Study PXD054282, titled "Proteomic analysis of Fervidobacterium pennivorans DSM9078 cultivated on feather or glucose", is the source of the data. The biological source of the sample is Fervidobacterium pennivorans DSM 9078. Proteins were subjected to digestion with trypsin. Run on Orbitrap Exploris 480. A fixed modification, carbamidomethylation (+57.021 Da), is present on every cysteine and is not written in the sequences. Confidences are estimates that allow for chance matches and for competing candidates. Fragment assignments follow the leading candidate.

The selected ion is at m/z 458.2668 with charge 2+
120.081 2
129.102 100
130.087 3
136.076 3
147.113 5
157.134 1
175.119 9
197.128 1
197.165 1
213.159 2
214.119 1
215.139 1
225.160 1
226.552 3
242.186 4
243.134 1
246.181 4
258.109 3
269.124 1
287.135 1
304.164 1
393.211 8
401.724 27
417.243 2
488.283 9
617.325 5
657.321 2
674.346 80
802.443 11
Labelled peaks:
  175.119 y1
  215.139 IE-CO internal
  225.160 b2-NH3
  242.186 b2
  243.134 IE internal
  258.109 GEA internal
  287.135 y2-NH3
  304.164 y2
  393.211 y7-NH3²⁺
  401.724 y7²⁺
  417.243 y3
  488.283 y4
  617.325 y5
  657.321 y6-NH3
  674.346 y6
  802.443 y7
First choice: IKGEAIER
Confidence in the match: 50%
Other candidates: LKGEAIER (prob. 50%)
The I/L forms fit the peaks equally well.
Precursor neutral mass: 914.519 Da